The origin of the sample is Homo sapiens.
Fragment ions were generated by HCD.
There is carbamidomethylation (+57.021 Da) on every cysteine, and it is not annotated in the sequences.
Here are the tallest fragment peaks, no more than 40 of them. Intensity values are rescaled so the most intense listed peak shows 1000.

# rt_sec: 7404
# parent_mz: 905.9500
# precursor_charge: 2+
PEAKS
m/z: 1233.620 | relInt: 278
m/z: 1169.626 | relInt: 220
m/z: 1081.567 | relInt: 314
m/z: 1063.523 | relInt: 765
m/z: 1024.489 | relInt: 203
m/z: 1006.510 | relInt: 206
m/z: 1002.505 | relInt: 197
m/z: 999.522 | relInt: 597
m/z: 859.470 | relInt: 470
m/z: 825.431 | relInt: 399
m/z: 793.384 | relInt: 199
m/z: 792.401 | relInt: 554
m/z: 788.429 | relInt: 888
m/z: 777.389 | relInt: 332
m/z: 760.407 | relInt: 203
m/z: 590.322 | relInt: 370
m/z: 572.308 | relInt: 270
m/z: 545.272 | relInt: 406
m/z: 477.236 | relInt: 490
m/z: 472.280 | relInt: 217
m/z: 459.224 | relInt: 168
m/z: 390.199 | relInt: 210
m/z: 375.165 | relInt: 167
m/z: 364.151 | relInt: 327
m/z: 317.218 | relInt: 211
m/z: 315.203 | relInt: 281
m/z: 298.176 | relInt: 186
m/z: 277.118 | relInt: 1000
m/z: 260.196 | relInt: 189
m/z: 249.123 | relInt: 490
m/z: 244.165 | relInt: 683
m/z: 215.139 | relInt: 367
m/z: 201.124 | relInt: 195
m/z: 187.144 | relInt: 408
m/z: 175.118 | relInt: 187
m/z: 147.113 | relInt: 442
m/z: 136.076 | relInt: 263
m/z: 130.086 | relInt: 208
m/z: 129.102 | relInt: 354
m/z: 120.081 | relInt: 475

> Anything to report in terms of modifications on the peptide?
Yes. Modification entry: oxidation on M9.

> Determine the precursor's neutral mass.
1809.885 Da [(m/z − 1.00728) × 2].

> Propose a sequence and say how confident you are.
FELSTGIGM(+15.99)APGGYVAPK
Assignment confidence: 0.99
Alternative assignments: none in contention

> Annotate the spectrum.
277.118  b2
788.429  y8
1063.523  y11
244.165  y2
999.522  y11-CH4SO
249.123  a2
477.236  b4
120.081  imm. F
859.470  y9
147.113  y1
545.272  int. PGGYVA
129.102  y1-H2O
315.203  y3
1233.620  y13
136.076  imm. Y
1169.626  y13-CH4SO
390.199  b3
130.086  y1-NH3
1006.510  y10
201.124  int. LS
298.176  y3-NH3
459.224  b4-H2O
375.165  int. PGGY

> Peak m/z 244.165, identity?
m/z 244.165, ion y2, the last 2 residues (PK), charge 1+.

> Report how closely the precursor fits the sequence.
Using the theoretical m/z of 905.9558, one obtains an error of -6.4 ppm.

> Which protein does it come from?
AP-2 complex subunit beta (AP2B1, P63010), residues 694 to 711.

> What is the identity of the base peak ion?
The peak at m/z 277.118 is b2: the first 2 residues (FE), charge 1+.